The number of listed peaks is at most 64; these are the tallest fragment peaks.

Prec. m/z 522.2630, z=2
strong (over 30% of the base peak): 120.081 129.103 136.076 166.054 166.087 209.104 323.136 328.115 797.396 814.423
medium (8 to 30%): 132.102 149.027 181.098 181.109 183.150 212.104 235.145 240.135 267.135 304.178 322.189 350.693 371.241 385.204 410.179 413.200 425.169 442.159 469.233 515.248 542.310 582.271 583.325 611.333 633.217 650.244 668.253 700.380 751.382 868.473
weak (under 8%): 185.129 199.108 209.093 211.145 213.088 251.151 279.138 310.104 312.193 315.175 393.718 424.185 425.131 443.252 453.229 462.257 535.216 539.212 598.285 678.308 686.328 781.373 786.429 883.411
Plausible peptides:
  HALMEKDSL (probable, 90%)
Modified residues: none; Elemental formula: C44H74N12O15S; Precursor mass error: -0.3 ppm; Share of listed intensity explained: 12%; Bond coverage: 6 of 8; Taxon: Homo sapiens; Order not shown by the fragments: H1-A2, K6-D7
Fragment matches: 132.102 y(1)+ | 181.109 a(2)+ | 209.104 b(2)+ | 304.178 b(3)-H2O+ | 322.189 b(3)+ | 413.200 b(7)++ | 453.229 b(4)+ | 462.257 y(4)+ | 582.271 b(5)+

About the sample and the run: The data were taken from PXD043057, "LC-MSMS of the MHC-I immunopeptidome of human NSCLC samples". The sample was taken from Homo sapiens. Conditions of this sample: material: lung tumor tissue; clinical group: non-small cell lung carcinoma; extract: MHC class I immunoprecipitation (W6/32), eluted peptides. Note that the peptides were measured with no protease digestion. The experiment used orbitrap as its mass spectrometer.